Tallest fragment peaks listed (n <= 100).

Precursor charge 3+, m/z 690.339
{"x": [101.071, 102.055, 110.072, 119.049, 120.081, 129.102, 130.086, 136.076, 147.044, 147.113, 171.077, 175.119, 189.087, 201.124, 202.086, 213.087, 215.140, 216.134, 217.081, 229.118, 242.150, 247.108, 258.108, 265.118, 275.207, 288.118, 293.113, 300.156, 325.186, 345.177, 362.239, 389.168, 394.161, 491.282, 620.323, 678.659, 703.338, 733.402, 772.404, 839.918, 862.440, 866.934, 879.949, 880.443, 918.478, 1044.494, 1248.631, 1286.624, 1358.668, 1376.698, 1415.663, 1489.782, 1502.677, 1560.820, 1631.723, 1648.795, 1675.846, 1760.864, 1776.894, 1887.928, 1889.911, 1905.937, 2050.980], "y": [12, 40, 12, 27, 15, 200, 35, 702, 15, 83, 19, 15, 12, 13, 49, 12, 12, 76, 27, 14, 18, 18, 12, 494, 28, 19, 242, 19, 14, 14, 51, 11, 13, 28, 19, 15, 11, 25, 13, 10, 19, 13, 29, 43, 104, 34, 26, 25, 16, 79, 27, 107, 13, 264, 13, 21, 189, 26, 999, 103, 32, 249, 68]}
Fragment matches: {"147.113": "y1 +K", "275.207": "y2 +K", "362.239": "y3 +S", "491.282": "y4 +E", "620.323": "y5 +E", "733.402": "y6 +L", "1248.631": "y10", "1376.698": "y11 +Q", "1489.782": "y12 +I", "1560.820": "y13 +A", "1675.846": "y14 +D", "1776.894": "y15 +T", "1905.937": "y16 +E", "293.113": "b2 +YE", "394.161": "b3 +T", "129.102": "y1-H2O", "130.086": "y1-NH3", "772.404": "y13-NH3++", "879.949": "y15-H2O++", "880.443": "y15-NH3++", "1887.928": "y16-H2O", "265.118": "a2", "189.087": "internal-TD-CO", "216.134": "internal-SK", "217.081": "internal-TD", "242.150": "internal-IQ", "288.118": "internal-TDA", "300.156": "internal-DAI", "345.177": "internal-ESK", "101.071": "imm. Q", "102.055": "imm. E", "136.076": "imm. Y"}
Top candidate: YETDAIQRTEELEESKK
Certainty: 0.99
Bond coverage: 13 of 16
Neutral mass: 2067.995 Da

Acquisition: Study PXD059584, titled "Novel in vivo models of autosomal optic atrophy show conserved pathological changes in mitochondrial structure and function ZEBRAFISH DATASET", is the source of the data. The sample was prepared from Danio rerio. Enzyme used for proteolysis: trypsin. Instrument for these spectra: Q Exactive. The software merged each recognised isotope cluster into one peak at charge 1.